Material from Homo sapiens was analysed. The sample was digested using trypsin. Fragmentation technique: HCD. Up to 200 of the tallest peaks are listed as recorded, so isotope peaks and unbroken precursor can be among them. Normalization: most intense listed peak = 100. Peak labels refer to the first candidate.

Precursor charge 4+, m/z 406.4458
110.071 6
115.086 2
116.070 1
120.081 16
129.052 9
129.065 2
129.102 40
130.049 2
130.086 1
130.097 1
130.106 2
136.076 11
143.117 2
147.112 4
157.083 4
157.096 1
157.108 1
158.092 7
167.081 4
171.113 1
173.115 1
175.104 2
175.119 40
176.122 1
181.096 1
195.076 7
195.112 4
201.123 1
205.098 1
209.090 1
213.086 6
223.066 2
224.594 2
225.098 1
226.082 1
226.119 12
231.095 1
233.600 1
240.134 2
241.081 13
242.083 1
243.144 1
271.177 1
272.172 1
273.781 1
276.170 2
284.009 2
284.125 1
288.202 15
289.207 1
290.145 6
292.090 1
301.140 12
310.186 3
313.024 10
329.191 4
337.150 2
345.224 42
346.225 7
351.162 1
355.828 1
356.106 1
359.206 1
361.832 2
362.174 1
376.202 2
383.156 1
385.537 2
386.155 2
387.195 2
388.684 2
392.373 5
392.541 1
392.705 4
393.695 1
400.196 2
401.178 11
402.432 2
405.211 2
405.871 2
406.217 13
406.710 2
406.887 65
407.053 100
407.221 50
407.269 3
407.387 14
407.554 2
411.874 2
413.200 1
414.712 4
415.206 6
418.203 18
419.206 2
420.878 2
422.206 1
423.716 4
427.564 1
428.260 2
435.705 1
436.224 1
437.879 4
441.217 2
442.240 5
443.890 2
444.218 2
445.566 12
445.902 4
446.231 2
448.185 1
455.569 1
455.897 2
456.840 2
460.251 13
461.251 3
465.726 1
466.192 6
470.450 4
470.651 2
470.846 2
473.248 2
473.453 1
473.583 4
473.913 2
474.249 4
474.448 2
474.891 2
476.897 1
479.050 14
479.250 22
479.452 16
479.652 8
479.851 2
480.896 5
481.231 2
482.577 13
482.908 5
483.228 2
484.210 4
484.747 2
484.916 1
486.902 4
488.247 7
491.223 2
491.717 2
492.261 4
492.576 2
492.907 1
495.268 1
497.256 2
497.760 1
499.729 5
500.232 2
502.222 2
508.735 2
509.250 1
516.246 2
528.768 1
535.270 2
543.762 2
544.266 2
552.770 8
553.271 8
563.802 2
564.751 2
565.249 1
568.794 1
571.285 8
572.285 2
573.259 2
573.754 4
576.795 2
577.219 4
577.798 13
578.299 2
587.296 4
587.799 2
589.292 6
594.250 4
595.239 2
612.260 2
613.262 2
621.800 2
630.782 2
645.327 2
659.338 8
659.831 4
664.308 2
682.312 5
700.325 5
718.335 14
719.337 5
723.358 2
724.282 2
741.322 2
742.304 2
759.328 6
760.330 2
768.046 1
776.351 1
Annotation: y1 +R at 175.119; y2 +L at 288.202; y3 +G at 345.224; y3^2 at 173.115; y4 +D at 460.251; y5 +E at 589.292; y6 +E at 718.335; y7^2 +K at 423.716; y8^2 +F at 497.256; y1-H2O at 157.108; y1-NH3 at 158.092; y2-NH3 at 271.177; y4-H2O at 442.240; y5-H2O at 571.285; y6-H2O at 700.325; y6-NH3^2 at 351.162; y7-H2O^2 at 414.712; y7-NH3^2 at 415.206; y8-H2O^2 at 488.247; y9-NH3^2 at 552.770; b2-H2O at 241.081; b3-H2O at 356.106; b5-H2O at 612.260; b6-H2O at 759.328; b7-H2O^2 at 444.218; b8-H2O^2 at 508.735; b9-H2O^2 at 573.259; b9-NH3^2 at 573.754; a2 at 231.095; int(FKE) at 405.211; immonium F at 120.081; y1 isotope at 176.122; b2-H2O isotope at 242.083; y2 isotope at 289.207; y3 isotope at 346.225; y4 isotope at 461.251; y8^2 isotope at 497.760; y9-NH3^2 isotope at 553.271; y5-H2O isotope at 572.285; y6 isotope at 719.337; b6-H2O isotope at 760.330
Best hit: EEN[+0.9840]KQFKEEDGLR
How sure: uncertain, 50%
Other contenders: EENKQ[+0.9840]FKEEDGLR (uncertain, 45%)
The fragments leave the site open.
From protein: Vesicle-associated membrane protein-associated protein B/C (VAPB, O95292); Species: Homo sapiens